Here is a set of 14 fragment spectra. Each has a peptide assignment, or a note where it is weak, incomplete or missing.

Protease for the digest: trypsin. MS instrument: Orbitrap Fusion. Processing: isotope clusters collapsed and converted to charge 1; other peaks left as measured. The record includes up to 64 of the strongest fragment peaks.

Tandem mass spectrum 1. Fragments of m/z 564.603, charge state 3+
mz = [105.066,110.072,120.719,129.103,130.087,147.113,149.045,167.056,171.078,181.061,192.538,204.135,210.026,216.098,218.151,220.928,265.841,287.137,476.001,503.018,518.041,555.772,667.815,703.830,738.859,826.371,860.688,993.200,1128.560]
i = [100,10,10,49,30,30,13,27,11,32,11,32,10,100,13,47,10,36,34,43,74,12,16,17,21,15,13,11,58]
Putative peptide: SQAAGTDTVDRGNSNAK (90%)
Modified residues: none
Monoisotopic mass: 1690.7871 Da
Bonds covered: 5 of 16
Matched peaks: 216.098 b2 | 129.103 y1-H2O | 287.137 b3 | 130.087 y1-NH3 | 147.113 y1 | 738.859 y15++ | 667.815 y13++ | 218.151 y2

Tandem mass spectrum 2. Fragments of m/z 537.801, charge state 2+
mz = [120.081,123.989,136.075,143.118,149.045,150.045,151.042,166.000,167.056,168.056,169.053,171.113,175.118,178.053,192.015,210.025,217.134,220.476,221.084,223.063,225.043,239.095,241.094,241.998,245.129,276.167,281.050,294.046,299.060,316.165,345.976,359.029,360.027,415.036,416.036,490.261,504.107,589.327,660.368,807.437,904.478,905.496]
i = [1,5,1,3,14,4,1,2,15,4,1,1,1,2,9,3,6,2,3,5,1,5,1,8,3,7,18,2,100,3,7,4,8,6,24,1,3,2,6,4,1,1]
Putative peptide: GLPFAVVDTR (90%)
Modified residues: none
Monoisotopic mass: 1073.5869 Da
Bonds covered: 7 of 9
Matched peaks: 276.167 y2 | 660.368 y6 | 807.437 y7 | 143.118 a2 | 589.327 y5 | 490.261 y4 | 120.081 Imm-F | 904.478 y8 | 171.113 b2 | 175.118 y1

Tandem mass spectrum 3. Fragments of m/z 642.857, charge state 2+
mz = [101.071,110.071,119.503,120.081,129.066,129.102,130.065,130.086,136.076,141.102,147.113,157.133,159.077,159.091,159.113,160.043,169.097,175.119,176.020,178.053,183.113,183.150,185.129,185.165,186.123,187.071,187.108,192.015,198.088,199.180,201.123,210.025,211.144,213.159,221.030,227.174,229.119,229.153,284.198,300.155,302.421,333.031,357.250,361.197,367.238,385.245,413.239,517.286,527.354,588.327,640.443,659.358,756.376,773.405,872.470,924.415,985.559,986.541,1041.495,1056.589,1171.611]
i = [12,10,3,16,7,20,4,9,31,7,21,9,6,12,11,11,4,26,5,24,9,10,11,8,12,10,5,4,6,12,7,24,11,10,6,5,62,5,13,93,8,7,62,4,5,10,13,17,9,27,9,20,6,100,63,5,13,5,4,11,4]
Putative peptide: LDALVNAAGVWR (99%)
Modified residues: none
Monoisotopic mass: 1283.6986 Da
Bonds covered: 10 of 11
Matched peaks: 773.405 y7 | 300.155 b3 | 872.470 y8 | 229.119 b2 | 588.327 y5 | 175.119 y1 | 659.358 y6 | 517.286 y4 | 413.239 b4 | 985.559 y9 | 284.198 internal ALV | 159.091 Imm-W | 101.071 internal AG-CO | 185.129 internal AL | 1056.589 y10 | 385.245 a4 | 187.071 internal DA | 213.159 internal LV | 157.133 internal AL-CO | 185.165 internal LV-CO | 201.123 a2 | 129.066 internal AG | 159.077 internal DA-CO | 756.376 y7-NH3 | 1171.611 y11 | 361.197 y2

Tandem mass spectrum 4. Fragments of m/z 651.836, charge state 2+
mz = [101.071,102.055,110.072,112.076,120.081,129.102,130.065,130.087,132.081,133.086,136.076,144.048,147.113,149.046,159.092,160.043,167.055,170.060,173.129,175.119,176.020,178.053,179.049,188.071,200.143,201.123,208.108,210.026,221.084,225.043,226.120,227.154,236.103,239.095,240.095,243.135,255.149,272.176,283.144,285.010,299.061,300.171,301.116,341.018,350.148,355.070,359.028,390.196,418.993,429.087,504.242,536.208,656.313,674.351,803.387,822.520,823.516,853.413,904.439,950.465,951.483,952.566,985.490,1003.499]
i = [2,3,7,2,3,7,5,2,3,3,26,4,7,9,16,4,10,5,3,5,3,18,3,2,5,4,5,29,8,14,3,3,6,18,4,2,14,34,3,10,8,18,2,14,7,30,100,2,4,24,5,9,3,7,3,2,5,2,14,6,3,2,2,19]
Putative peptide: WLVTEGLNAGDK (99%)
Modified residues: none
Monoisotopic mass: 1301.6616 Da
Bonds covered: 7 of 11
Matched peaks: 272.176 a2 | 1003.499 y10 | 300.171 b2 | 159.092 Imm-W | 904.439 y9 | 147.113 y1 | 674.351 y7 | 129.102 y1-H2O | 504.242 y5 | 803.387 y8 | 102.055 Imm-E | 130.087 y1-NH3 | 985.490 y10-H2O | 390.196 y4

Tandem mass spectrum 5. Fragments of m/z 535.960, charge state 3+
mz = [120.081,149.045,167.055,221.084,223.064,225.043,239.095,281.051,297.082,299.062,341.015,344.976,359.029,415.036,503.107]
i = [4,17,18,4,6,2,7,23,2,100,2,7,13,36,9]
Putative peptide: APVFIQSFEVNNLK (60%)
Matched peaks: 120.081 Imm-F

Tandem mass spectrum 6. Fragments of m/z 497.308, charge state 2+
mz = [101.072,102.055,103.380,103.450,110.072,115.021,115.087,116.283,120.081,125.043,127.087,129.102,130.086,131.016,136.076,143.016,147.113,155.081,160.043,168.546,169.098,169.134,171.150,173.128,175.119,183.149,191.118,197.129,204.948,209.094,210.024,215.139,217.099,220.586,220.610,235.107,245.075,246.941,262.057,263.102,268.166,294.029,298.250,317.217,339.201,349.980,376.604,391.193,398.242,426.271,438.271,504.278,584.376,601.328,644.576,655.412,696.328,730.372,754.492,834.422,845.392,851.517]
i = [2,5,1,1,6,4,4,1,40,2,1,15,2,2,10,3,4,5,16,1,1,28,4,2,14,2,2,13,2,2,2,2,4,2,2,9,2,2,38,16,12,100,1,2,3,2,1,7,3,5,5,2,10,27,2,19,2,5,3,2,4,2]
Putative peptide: AAPVAPVAVAK (90%)
Modified residues: none
Monoisotopic mass: 992.6019 Da
Bonds covered: 5 of 10
Matched peaks: 655.412 y7 | 129.102 y1-H2O | 584.376 y6 | 426.271 y9++ | 147.113 y1 | 115.087 a2 | 339.201 b4 | 130.086 y1-NH3 | 317.217 y3

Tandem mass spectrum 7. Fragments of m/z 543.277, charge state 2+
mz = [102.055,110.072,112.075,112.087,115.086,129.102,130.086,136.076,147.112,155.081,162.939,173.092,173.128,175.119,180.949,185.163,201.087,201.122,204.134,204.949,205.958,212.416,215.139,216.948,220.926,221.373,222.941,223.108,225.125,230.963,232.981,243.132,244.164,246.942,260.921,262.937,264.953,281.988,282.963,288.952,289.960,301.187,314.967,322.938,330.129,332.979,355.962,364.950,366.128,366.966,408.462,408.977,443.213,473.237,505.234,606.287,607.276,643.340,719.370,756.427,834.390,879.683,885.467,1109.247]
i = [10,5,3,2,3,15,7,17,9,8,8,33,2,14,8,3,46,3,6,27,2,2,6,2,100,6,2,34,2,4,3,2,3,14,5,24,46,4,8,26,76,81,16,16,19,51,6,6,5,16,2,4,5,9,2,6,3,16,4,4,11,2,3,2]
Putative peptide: AEELVAGDPGK (99%)
Modified residues: none
Monoisotopic mass: 1084.5401 Da
Bonds covered: 7 of 10
Matched peaks: 301.187 y3 | 201.087 b2 | 173.092 a2 | 330.129 b3 | 643.340 y7 | 129.102 y1-H2O | 102.055 Imm-E | 147.112 y1 | 473.237 y5 | 130.086 y1-NH3 | 204.134 y2 | 443.213 b4 | 756.427 y8 | 885.467 y9

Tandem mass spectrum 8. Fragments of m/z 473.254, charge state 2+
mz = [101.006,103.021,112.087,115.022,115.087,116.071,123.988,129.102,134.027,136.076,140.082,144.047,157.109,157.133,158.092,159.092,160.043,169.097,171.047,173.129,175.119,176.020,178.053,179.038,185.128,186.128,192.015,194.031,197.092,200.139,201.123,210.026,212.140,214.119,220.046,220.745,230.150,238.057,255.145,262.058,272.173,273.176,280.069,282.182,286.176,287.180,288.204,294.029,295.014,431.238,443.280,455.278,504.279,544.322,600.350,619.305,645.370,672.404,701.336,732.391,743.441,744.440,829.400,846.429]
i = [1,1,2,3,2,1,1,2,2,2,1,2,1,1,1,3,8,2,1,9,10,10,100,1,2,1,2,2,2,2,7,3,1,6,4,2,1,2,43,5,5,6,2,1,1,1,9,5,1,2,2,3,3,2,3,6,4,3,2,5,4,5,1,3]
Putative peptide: VNIDTDLR (90%)
Modified residues: none
Monoisotopic mass: 944.4927 Da
Bonds covered: 6 of 7
Matched peaks: 175.119 y1 | 288.204 y2 | 619.305 y5 | 214.119 b2 | 732.391 y6 | 504.279 y4 | 846.429 y7 | 197.092 b2-NH3 | 112.087 Imm-R-NH3 | 158.092 y1-NH3 | 157.109 y1-H2O | 829.400 y7-NH3

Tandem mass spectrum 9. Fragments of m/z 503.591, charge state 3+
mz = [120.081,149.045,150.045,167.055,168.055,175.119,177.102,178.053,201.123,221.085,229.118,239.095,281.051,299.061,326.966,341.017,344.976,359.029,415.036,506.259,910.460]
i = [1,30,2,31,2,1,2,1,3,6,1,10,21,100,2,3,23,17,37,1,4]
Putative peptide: VEGDVVGAYLHGHR (90%)
Modified residues: none
Monoisotopic mass: 1507.7532 Da
Bonds covered: 4 of 13
Matched peaks: 910.460 y8 | 201.123 a2 | 229.118 b2 | 175.119 y1 | 506.259 y4

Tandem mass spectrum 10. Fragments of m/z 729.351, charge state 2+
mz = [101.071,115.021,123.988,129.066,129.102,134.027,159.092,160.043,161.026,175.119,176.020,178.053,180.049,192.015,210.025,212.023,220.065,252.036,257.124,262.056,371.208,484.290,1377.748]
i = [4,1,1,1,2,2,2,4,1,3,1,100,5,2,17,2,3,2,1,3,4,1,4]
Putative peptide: AGQYDVNLEYSAK (60%)
Matched peaks: 101.071 a2 | 129.102 y1-H2O | 257.124 b3 | 129.066 b2

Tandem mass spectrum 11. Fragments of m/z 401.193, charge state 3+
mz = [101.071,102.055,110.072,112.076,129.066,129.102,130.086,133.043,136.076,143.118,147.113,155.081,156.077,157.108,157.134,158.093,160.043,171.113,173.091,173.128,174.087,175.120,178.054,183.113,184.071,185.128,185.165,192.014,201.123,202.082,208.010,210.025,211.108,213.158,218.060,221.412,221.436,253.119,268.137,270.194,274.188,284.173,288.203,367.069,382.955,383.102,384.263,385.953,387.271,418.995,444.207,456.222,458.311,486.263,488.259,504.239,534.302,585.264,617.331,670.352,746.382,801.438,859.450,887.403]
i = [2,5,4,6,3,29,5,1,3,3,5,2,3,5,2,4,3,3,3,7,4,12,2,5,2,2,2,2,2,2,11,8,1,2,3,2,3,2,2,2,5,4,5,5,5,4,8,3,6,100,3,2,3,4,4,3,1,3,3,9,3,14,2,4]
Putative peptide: NSLGC(cam)GSIEHK (90%)
Modified residues: carbamidomethylation on C5
Monoisotopic mass: 1200.5557 Da
Bonds covered: 5 of 10
Matched peaks: 129.102 y1-H2O | 670.352 y6 | 147.113 y1 | 102.055 Imm-E | 130.086 y1-NH3 | 110.072 Imm-H | 174.087 a2 | 887.403 y8 | 284.173 y2 | 444.207 y8++ | 184.071 b2-H2O | 202.082 b2 | 133.043 Imm-C(cam)

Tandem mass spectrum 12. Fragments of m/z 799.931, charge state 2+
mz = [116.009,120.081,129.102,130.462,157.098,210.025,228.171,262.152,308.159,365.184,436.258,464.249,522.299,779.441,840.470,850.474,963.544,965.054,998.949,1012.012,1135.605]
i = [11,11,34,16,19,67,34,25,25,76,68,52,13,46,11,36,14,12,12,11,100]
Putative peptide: (pyro)-QPVGVGDLASGLFLSR (99%)
Modified residues: cyclisation to pyroglutamate on the N-terminus
Monoisotopic mass: 1597.8464 Da
Bonds covered: 8 of 15
Matched peaks: 1135.605 y11 | 365.184 b4 | 464.249 b5 | 779.441 y7 | 850.474 y8 | 129.102 internal VG-CO | 308.159 b3 | 262.152 y2 | 157.098 internal VG | 963.544 y9 | 522.299 y4 | 120.081 Imm-F

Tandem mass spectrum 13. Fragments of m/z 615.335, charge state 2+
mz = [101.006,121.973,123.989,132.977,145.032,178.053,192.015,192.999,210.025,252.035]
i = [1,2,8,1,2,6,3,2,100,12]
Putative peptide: AVVAFVEQNPR (60%)
Matched peaks: no assignments

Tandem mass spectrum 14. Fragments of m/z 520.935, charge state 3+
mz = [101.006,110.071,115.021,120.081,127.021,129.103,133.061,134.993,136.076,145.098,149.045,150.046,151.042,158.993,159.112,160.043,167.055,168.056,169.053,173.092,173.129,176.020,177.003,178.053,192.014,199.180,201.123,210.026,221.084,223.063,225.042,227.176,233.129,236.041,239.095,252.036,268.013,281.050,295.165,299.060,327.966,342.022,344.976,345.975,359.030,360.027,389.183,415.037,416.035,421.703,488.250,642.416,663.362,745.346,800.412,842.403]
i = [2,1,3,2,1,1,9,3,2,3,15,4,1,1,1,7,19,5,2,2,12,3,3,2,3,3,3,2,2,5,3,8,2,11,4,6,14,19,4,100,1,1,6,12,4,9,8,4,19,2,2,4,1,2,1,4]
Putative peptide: TAVNEVFHFNVQR (90%)
Modified residues: none
Monoisotopic mass: 1559.7845 Da
Bonds covered: 3 of 12
Matched peaks: 145.098 a2 | 120.081 Imm-F | 173.092 b2 | 800.412 y6 | 663.362 y5 | 110.071 Imm-H